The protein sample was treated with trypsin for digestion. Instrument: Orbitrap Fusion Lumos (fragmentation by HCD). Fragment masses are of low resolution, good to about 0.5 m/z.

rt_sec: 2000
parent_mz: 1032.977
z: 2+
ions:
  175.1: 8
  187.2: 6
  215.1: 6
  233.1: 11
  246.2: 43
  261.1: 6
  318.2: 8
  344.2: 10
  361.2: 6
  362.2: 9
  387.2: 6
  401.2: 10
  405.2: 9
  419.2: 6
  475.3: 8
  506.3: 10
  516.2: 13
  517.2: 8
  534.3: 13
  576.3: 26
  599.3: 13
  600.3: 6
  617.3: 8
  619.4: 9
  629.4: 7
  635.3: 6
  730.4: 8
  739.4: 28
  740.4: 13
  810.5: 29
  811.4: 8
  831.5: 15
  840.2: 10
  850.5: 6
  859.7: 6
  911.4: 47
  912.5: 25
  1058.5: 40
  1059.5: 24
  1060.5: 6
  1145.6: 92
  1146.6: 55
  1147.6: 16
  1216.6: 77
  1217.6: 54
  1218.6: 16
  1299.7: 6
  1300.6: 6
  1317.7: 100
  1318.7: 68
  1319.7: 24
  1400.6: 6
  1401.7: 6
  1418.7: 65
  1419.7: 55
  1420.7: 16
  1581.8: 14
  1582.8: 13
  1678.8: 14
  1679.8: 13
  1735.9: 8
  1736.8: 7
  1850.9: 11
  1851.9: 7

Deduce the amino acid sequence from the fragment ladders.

In neutral form, the 2+ precursor at m/z 1032.977 has a mass of 2063.939 Da.

y ladder, starting at 19.018 for water plus a proton, read from the C-terminus:
y1 175.1: +156.1 = R
y2 246.2: +71.1 = A
y3 361.2: +115.0 = D
y4 475.3: +114.1 = N
y5 576.3: +101.0 = T
y6 739.4: +163.1 = Y
y7 810.5: +71.1 = A
y8 911.4: +100.9 = T
y9 1058.5: +147.1 = F
y10 1145.6: +87.1 = S
y11 1216.6: +71.0 = A
y12 1317.7: +101.1 = T
y13 1418.7: +101.0 = T
y14 1581.8: +163.1 = Y
y15 1678.8: +97.0 = P
y16 1735.9: +57.1 = G
y17 1850.9: +115.0 = D
Remaining mass between the last y ion and MH+: 214.0 = a mass that would fit D + V, or L/I + T

The b series is read from the N-terminus and starts from a proton (1.007):
b2 215.1: +214.1 = a mass that would fit D + V, or L/I + T
b4 387.2: +172.1 = a mass that would fit A + T, or D + G

Sequence with mass gaps: [214.1 Da]DGPYTTASFTAYTNDAR.

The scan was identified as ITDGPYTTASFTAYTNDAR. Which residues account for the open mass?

- IT: calculated 214.132, observed 214.1
Peptide mass: 2063.944 Da (calculated).

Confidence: 99%
Fragment annotation:
y1+ 175.1
a2+ 187.2
b2+ 215.1
y2+ 246.2
y3-NH3+ 344.2
y3+ 361.2
b4+ 387.2
y4+ 475.3
y5+ 576.3
a6+ 619.4
b6-H2O+ 629.4
b7-H2O+ 730.4
y6+ 739.4
y6+ isotope 740.4
y7+ 810.5
y7+ isotope 811.4
b8-H2O+ 831.5
y15++ 840.2
y16-H2O++ 859.7
y8+ 911.4
y8+ isotope 912.5
y9+ 1058.5
y9+ isotope 1059.5
y10+ 1145.6
y10+ isotope 1146.6
y11+ 1216.6
y11+ isotope 1217.6
y12-H2O+ 1299.7
y12+ 1317.7
y12+ isotope 1318.7
y13-H2O+ 1400.6
y13+ 1418.7
y13+ isotope 1419.7
y14+ 1581.8
y14+ isotope 1582.8
y15+ 1678.8
y15+ isotope 1679.8
y16+ 1735.9
y16+ isotope 1736.8
y17+ 1850.9
y17+ isotope 1851.9